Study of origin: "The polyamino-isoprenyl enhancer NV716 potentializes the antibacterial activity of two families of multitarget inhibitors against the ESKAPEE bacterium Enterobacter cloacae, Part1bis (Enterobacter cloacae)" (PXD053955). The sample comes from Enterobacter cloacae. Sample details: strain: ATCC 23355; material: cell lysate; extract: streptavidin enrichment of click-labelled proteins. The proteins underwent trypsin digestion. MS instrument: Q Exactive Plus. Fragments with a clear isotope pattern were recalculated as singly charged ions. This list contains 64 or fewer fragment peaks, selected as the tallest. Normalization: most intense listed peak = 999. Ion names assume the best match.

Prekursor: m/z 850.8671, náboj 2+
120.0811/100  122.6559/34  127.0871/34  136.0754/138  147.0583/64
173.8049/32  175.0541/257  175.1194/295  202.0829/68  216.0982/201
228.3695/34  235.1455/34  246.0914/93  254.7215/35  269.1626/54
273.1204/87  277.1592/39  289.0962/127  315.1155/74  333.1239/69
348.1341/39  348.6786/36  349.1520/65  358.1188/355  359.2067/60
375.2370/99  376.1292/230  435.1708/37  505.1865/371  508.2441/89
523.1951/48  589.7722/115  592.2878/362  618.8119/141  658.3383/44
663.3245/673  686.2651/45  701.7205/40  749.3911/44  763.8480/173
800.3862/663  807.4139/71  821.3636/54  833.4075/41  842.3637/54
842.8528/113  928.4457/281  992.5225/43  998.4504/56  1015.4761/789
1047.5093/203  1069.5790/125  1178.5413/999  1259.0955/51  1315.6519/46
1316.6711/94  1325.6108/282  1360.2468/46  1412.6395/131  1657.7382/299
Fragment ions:
y(1) +R: 175.1194
y(3) +TV: 375.2370
y(5) +GC(cam): 592.2878
y(6) +A: 663.3245
y(7) +H: 800.3862
y(8) +Q: 928.4457
y(9) +S: 1015.4761
y(9)²⁺: 508.2441
y(10) +Y: 1178.5413
y(10)²⁺: 589.7722
y(11) +F: 1325.6108
y(12) +S: 1412.6395
y(13)²⁺ +N: 763.8480
b(1) +(carb)-M: 175.0541
b(2) +N: 289.0962
b(3) +S: 376.1292
b(4) +F: 523.1951
b(5) +Y: 686.2651
y(9)-NH3: 998.4504
b(3)-H2O: 358.1188
b(4)-H2O: 505.1865
a(1): 147.0583
a(3): 348.1341
p-NH3²⁺: 842.3637
internal NS: 202.0829
internal SQ: 216.0982
internal NSF: 349.1520
immonium F: 120.0811
immonium Y: 136.0754
Possible identities:
1) (carb)-MNSFYSQHAGC(cam)TVR, 90%
Formula: C70H105N23O23S2; Backbone bonds with an ion: 11 of 13; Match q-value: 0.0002; Observed mass: 1699.720 Da